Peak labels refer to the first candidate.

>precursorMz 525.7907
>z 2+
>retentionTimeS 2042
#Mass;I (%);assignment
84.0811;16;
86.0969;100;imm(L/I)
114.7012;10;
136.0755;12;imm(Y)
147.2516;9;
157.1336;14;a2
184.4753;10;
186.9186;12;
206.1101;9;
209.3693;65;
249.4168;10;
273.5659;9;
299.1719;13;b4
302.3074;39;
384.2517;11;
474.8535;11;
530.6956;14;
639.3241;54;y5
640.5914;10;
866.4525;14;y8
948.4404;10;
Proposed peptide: LAGGIPFYGR, very likely
Modifications: none; Formula: C50H75N13O12; Matched intensity: 46%; Backbone bonds with an ion: 3 of 9; Residues the ladder does not order: L1-A2, P6-R10

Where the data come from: The study covers Hordeum vulgare and Rhizopus arrhizus. Cleaved with trypsin. How were the spectra acquired? On Q Exactive HF, using HCD.